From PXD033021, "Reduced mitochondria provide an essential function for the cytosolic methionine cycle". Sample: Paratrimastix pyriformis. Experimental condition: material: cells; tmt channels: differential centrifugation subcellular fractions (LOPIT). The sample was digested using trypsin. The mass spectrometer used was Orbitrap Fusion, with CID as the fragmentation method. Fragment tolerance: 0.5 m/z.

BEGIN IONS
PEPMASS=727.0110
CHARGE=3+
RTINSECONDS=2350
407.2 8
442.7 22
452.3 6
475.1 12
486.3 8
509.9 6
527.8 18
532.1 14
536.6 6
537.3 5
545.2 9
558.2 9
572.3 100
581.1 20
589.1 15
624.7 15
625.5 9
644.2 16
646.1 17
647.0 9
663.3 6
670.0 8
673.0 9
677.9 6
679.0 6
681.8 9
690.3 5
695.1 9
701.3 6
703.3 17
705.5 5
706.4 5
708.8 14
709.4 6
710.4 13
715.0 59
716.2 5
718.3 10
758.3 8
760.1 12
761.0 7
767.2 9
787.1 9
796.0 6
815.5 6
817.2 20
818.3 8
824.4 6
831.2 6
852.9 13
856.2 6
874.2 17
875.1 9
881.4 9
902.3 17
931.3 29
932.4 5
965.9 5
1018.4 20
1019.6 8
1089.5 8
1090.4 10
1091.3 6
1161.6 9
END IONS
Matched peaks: 475.1 -> y5 | 532.1 -> y6 +G | 589.1 -> y7 +G | 646.1 -> y8 +G | 703.3 -> y9 +G | 760.1 -> y10 +G | 817.2 -> y11 +G | 874.2 -> y12 +G | 931.3 -> y13 +G | 1018.4 -> y14 +S | 1089.5 -> y15 +A | 545.2 -> y15++ | 558.2 -> b4 | 831.2 -> b7 +TAT | 902.3 -> b8 +A | 1090.4 -> b10 +ST | 1161.6 -> b11 +A | 624.7 -> b12++ +S | 681.8 -> b14++ +GG | 710.4 -> b15++ +G | 767.2 -> b17++ +GG | 796.0 -> b18++ +G | 824.4 -> b19++ +G | 852.9 -> b20++ +G | 881.4 -> b21++ +G | 644.2 -> b13-H2O++ | 701.3 -> b15-H2O++ | 758.3 -> b17-H2O++ | 647.0 -> y8 isotope | 761.0 -> y10 isotope | 818.3 -> y11 isotope | 875.1 -> y12 isotope | 932.4 -> y13 isotope | 1091.3 -> b10 isotope
Putative peptide: (tmt)-GAEATATASTASGGGGGGGGGGEGR (firm)
PTMs: a TMT 6/10/11-plex tag on the N-terminus
Molecular formula: C81[13C]4H140N29[15N]O37
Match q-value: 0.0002
Residues whose order the peaks leave open: G1-A4, T5-T7, S9-T10, G22-R25